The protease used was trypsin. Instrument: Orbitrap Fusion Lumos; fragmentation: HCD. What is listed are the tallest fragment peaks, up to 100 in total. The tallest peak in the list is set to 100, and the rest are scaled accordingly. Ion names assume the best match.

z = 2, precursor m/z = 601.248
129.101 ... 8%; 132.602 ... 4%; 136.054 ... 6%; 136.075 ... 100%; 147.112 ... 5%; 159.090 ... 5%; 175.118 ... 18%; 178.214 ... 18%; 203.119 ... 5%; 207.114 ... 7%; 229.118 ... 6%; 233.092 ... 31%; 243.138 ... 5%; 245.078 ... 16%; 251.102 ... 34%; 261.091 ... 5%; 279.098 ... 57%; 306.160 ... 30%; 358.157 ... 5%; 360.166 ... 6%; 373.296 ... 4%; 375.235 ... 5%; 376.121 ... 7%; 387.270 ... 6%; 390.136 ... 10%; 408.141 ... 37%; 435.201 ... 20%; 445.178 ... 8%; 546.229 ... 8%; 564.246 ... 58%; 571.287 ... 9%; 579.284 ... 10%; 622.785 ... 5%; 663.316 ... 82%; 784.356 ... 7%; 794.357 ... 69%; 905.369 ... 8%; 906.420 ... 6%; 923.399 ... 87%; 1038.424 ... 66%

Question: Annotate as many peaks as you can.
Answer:
y1 +R	175.118
y2 +M	306.160
y3 +E	435.201
y4 +E	564.246
y5 +V	663.316
y6 +M	794.357
y7 +E	923.399
y8 +D	1038.424
b2 +YD	279.098
b3 +E	408.141
y4-H2O	546.229
b2-H2O	261.091
a2	251.102
internal VE	229.118
internal DE	245.078
internal DEM	376.121
internal EEM	390.136
imm(Y)	136.075

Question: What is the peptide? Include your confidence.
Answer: {"YDEMVEEMR": 0.99}

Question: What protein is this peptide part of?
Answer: Uncharacterized protein (I4F81_000679, A0ACC3BJY4, Pyropia yezoensis), residues 254 to 262; number of other genes with the same peptide: 1.

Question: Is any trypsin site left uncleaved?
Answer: No missed cleavages.

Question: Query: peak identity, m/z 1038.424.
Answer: m/z 1038.424 = y8; the last 8 residues (DEMVEEMR), charge 1+.